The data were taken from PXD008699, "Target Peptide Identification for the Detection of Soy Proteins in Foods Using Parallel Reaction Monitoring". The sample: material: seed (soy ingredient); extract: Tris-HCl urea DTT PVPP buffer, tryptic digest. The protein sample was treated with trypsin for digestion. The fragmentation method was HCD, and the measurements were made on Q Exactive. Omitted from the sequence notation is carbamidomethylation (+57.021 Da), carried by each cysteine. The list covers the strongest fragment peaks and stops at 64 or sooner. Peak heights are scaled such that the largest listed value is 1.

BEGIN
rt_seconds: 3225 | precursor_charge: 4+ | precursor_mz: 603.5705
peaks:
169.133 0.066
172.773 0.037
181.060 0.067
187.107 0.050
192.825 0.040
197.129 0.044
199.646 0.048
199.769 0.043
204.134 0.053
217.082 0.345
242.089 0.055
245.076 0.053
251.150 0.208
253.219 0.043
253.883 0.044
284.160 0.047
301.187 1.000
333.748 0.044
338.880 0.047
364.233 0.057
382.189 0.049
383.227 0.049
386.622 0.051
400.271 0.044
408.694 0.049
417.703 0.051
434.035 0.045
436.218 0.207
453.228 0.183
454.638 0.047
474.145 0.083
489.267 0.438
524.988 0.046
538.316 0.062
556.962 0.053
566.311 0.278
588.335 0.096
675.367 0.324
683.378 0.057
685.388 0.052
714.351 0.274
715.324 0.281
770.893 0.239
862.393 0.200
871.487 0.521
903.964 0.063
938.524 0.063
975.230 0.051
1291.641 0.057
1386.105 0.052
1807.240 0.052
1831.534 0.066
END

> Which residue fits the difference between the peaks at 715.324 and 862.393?
The gap amounts to 147.069; the matching residue is phenylalanine (F) at residue mass 147.068.

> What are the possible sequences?
DENDKLFLAMLHIPVSVSTPGK
Match probability: 99%

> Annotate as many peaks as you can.
y2 +GK 204.134
y3 +P 301.187
y5 +ST 489.267
y6 +V 588.335
y7 +S 675.367
y9 +PV 871.487
y13^2+ 683.378
b2 +DE 245.076
b4 +ND 474.145
b6 +KL 715.324
b7 +F 862.393
b12^2+ 714.351
b13^2+ +I 770.893
y2-NH3 187.107
y3-NH3 284.160
b16-NH3^2+ 903.964
a2 217.082
internal PV-CO 169.133
internal PV 197.129
internal LH 251.150
internal LHI 364.233
internal MLH 382.189
internal PVSV 383.227
internal AMLH 453.228